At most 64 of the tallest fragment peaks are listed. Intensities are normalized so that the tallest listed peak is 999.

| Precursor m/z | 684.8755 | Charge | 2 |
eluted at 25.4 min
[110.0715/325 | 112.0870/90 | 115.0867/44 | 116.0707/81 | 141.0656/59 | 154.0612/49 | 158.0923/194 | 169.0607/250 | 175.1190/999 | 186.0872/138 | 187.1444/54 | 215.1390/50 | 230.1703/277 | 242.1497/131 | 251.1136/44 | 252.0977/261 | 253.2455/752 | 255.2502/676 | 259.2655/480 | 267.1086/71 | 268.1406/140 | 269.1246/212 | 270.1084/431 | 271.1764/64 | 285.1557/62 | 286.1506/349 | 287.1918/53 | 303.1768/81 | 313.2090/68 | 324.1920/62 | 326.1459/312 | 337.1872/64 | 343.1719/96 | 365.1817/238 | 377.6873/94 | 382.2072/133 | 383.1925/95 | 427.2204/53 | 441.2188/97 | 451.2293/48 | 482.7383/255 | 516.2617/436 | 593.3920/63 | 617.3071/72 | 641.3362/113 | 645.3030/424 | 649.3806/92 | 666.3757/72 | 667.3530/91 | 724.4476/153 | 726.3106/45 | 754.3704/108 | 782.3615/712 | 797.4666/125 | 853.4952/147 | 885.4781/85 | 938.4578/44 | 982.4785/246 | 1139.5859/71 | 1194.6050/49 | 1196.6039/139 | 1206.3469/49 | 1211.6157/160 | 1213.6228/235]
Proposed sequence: [TMT6plex]-GNDEHVTVIR
ID confidence: secure, 99%
Elemental formula: C55[13C]4H98N17[15N]O19; Precursor error: +0.3 ppm; Share of listed intensity explained: 40%; Precursor neutral mass: 1367.736 Da
Annotation: 110.0715 [immonium H] | 112.0870 [immonium R-NH3] | 158.0923 [y1-NH3] | 175.1190 [y1] | 230.1703 [intact tag] | 271.1764 [y2-NH3] | 287.1918 [b1] | 441.2188 [b6^2+] | 482.7383 [b7-H2O^2+] | 516.2617 [b3] | 617.3071 [a4] | 645.3030 [b4] | 724.4476 [y6] | 754.3704 [a5] | 782.3615 [b5] | 853.4952 [y7] | 982.4785 [b7]

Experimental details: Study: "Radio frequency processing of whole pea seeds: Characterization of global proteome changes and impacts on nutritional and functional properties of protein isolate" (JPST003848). The sample originates from Lathyrus oleraceus subsp. oleraceus. Sample conditions: material: seed protein isolate. Protease used: trypsin. Acquisition was done on Q Exactive.